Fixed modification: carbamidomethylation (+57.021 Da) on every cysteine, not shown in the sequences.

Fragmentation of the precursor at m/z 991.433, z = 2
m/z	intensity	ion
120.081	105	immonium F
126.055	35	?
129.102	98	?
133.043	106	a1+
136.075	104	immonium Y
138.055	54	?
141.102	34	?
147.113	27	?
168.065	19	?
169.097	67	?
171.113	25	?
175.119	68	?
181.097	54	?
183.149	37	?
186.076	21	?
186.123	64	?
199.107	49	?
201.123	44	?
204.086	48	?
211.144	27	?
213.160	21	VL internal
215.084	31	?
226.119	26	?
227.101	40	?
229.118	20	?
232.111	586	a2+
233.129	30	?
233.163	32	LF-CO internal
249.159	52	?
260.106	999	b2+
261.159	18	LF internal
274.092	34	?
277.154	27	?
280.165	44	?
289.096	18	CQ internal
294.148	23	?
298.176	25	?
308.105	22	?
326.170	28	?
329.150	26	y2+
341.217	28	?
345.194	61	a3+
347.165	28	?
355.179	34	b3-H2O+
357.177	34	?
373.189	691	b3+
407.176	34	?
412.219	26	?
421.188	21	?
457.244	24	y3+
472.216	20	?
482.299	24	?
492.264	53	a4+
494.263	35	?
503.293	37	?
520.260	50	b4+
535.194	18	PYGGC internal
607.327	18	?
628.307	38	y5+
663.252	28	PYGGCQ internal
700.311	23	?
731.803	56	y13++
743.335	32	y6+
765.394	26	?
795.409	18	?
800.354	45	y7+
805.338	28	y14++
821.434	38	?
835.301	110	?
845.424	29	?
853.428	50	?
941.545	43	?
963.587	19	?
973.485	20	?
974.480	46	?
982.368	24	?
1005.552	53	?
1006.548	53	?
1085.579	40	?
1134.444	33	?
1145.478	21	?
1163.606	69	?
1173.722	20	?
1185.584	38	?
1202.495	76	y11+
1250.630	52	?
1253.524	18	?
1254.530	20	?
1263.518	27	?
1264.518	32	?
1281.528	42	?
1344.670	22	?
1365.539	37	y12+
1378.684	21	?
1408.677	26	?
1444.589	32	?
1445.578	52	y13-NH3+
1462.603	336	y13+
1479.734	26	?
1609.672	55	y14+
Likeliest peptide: CVLFPYGGCQGN(+0.98)GNKFY (0.98)
Mods: deamidation on N12
Calculated mass: 1980.8499 Da
Share of listed intensity explained: 59%
Cleavages seen: 10 of 16
Source protein: Protein AMBP (AMBP, P02760)
Protein positions: 312-328
Taxon: Homo sapiens
Stretches of unproven order: C1-V2, G7-Q10, G13-N14, F16-Y17

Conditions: Organism(s): Homo sapiens. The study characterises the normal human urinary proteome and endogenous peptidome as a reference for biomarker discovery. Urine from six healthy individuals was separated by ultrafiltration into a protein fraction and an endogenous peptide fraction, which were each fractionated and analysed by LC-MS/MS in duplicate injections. Recorded for this sample: material: urine; clinical group: healthy; extract: protein fraction (ultrafiltration retentate, digested); fraction: fraction 3-5; method: LC-MS/MS, Q Exactive. The fragments were produced by HCD.